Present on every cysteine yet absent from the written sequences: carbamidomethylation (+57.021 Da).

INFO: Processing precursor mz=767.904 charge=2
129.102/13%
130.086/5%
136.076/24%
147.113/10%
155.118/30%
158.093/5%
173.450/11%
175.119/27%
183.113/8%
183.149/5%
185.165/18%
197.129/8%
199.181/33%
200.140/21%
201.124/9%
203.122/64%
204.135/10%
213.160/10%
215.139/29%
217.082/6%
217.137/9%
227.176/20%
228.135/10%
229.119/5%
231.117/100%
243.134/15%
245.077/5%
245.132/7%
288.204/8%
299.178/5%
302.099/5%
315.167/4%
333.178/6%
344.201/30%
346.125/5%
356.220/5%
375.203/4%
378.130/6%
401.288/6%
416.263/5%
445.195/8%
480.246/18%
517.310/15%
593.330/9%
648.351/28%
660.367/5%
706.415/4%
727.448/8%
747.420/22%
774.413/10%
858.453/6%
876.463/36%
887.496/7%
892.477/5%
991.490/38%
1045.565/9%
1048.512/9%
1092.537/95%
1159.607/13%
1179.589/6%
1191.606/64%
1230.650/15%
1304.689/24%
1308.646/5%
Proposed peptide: VMIVTDEVMTQLR - 0.99
Theoretical neutral mass: 1533.7895 Da; Explained intensity: 62%; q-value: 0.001; Protein match: Alcohol dehydrogenase, iron-dependent (adh, D5REA9); Residues: 28-40; Organism: Fusobacterium nucleatum
Assignments:
129.102/13% = n/a
130.086/5% = n/a
136.076/24% = n/a
147.113/10% = n/a
155.118/30% = n/a
158.093/5% = y1-NH3
173.450/11% = n/a
175.119/27% = y1
183.113/8% = internal VT-H2O
183.149/5% = n/a
185.165/18% = internal IV-CO
197.129/8% = n/a
199.181/33% = n/a
200.140/21% = n/a
201.124/9% = internal VT
203.122/64% = a2
204.135/10% = n/a
213.160/10% = internal IV
215.139/29% = n/a
217.082/6% = internal TD
217.137/9% = internal MI-CO
227.176/20% = n/a
228.135/10% = n/a
229.119/5% = internal EV
231.117/100% = b2
243.134/15% = n/a
245.077/5% = internal DE
245.132/7% = internal MI
288.204/8% = y2
299.178/5% = n/a
302.099/5% = n/a
315.167/4% = n/a
333.178/6% = n/a
344.201/30% = b3
346.125/5% = internal TDE
356.220/5% = n/a
375.203/4% = n/a
378.130/6% = n/a
401.288/6% = n/a
416.263/5% = y3
445.195/8% = internal VTDE
480.246/18% = n/a
517.310/15% = y4
593.330/9% = n/a
648.351/28% = y5
660.367/5% = n/a
706.415/4% = n/a
727.448/8% = n/a
747.420/22% = y6
774.413/10% = n/a
858.453/6% = y7-H2O
876.463/36% = y7
887.496/7% = n/a
892.477/5% = n/a
991.490/38% = y8
1045.565/9% = n/a
1048.512/9% = n/a
1092.537/95% = y9
1159.607/13% = n/a
1179.589/6% = n/a
1191.606/64% = y10
1230.650/15% = n/a
1304.689/24% = y11
1308.646/5% = n/a

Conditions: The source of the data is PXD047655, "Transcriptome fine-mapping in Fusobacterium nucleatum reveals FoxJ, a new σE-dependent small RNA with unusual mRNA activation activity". The sample is from Fusobacterium nucleatum subsp. nucleatum ATCC 23726. Sample details: strain: ATCC 23726; material: cells; genome: NZ_CP028109.1. The protein sample was treated with trypsin for digestion. Fragmentation: HCD; instrument: Orbitrap Fusion.